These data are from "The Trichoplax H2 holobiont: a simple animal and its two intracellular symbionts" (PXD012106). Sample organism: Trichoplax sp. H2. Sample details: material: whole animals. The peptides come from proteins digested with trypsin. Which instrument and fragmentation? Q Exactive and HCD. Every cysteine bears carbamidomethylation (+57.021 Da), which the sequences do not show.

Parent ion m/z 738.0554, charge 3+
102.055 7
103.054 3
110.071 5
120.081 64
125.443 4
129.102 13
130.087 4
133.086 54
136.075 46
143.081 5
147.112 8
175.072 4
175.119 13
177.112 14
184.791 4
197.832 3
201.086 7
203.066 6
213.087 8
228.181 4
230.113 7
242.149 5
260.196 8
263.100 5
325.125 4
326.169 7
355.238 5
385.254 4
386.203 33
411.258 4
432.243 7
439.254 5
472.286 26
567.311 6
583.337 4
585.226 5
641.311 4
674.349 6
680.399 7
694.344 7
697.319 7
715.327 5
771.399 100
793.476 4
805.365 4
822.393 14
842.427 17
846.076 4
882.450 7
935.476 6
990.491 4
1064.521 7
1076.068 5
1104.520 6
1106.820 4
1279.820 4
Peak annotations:
771.399	y7
120.081	immonium F
386.203	y7++
472.286	y4
842.427	y8
175.119	y1
213.087	int. DP
326.169	int. PDL
882.450	b8
680.399	int. PDLLQL
674.349	y6
203.066	b2
1104.520	y10
567.311	int. PDLLQ
242.149	int. LQ
439.254	int. PDLL
263.100	int. DF
385.254	y3
175.072	a2
641.311	b6
Likeliest peptide: SDPDLLQLILDFAPSDSPLR, almost certain
Modified residues: none
Molecular formula: C99H158N24O33
Theoretical neutral mass: 2211.1423 Da
Bonds covered: 10 of 19
Source protein: APAF-1 helical domain-containing protein (TRIADDRAFT_61937, B3SCD5)
Protein positions: 576-595
Neutral mass: 2211.144 Da
Order taken from the database: S1-D2, P3-L6, Q7-L8, D11-F12, S15-D16, P18-L19